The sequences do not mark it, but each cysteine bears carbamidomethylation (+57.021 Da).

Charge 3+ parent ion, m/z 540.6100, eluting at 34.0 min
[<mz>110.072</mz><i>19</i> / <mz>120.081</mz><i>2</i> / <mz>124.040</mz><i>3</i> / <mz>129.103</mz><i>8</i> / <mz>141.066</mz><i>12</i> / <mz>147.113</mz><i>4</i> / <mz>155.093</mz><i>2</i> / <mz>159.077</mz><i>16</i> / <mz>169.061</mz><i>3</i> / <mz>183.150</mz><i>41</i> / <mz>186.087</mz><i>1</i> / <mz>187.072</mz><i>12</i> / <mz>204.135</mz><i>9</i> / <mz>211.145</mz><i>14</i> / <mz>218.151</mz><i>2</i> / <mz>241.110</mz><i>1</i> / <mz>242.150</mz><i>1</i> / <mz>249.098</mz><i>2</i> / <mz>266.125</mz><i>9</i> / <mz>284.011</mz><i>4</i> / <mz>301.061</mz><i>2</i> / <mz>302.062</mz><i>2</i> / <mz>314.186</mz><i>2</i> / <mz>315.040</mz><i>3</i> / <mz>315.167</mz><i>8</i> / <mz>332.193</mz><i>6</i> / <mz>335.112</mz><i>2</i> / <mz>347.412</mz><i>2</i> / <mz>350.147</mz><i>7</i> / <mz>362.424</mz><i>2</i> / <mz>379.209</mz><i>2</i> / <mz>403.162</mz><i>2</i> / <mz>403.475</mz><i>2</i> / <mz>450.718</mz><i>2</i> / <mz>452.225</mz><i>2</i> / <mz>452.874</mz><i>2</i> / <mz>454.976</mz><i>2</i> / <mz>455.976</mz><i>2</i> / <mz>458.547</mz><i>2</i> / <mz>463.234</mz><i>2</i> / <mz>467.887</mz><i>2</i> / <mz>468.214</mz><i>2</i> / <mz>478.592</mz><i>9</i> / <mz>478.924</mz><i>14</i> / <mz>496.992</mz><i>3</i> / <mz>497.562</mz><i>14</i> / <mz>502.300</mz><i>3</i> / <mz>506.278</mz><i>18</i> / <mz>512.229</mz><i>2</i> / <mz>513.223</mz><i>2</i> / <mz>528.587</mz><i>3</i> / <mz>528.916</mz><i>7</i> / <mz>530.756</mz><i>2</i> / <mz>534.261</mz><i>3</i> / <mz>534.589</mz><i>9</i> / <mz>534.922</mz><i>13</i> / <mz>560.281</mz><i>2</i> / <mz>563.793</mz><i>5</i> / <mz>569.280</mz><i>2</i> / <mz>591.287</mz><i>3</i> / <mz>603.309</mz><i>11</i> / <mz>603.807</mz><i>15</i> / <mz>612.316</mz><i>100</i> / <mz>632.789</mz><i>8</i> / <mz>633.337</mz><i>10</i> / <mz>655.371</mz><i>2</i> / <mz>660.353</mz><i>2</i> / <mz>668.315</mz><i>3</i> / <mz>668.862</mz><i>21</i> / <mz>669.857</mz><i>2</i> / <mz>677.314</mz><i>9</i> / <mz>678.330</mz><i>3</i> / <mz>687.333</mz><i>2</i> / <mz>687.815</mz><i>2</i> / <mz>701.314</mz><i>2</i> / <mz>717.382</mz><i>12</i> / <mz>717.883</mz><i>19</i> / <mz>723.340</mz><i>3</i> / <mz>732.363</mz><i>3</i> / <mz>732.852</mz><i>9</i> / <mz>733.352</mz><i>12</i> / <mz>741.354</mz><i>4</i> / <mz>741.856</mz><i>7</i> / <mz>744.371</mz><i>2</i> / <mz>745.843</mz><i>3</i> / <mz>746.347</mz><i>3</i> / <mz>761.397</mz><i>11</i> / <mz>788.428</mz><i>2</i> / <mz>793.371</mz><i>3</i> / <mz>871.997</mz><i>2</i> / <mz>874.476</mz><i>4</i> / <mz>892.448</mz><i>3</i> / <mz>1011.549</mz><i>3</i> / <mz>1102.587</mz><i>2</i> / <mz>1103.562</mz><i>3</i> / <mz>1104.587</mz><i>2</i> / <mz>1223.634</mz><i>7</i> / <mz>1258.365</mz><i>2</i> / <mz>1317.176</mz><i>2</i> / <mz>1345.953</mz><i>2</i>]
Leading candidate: GQ[+0.9840]PLPDHLQMAVQGK
Estimated probability: 99%
Theoretical neutral mass: 1618.8137 Da
Error: -3.4 ppm
Bond coverage: 12 of 14
Protein: SWI/SNF-related matrix-associated actin-dependent regulator of chromatin subfamily A member 4 (SMARCA4, P51532)
Organism: Homo sapiens
Observed mass: 1618.808 Da
Order not fixed by the main ion series: G1-Q2, A11-V12
Marked peaks: immonium H = 110.07 | y1-H2O+ = 129.10 | y1+ = 147.11 | a2+ = 159.08 | b2-H2O+ = 169.06 | PL-CO internal = 183.15 | QG internal = 186.09 | b2+ = 187.07 | y2+ = 204.14 | PL internal = 211.15 | LQ internal = 242.15 | y3-H2O+ = 314.19 | y3-NH3+ = 315.17 | y3+ = 332.19 | PDH internal = 350.15 | HLQ internal = 379.21 | LPDH internal = 463.23 | y13+++ = 478.59 | y13+++ M+1 = 478.92 | y5+ = 502.30 | y9++ = 506.28 | PLPDH internal = 560.28 | y10++ = 563.79 | b6-H2O+ = 591.29 | y11-H2O++ = 603.31 | y11-NH3++ = 603.81 | y11++ = 612.32 | y6+ = 633.34 | y12-NH3++ = 660.35 | y12++ = 668.86 | y13++ = 717.38 | y13++ M+1 = 717.88 | y7-NH3+ = 744.37 | b7+ = 746.35 | y7+ = 761.40 | y8+ = 874.48 | y9+ = 1011.55 | y11+ = 1223.63

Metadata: Source species: Homo sapiens. The digesting enzyme was trypsin. The experiment used HCD for fragmentation.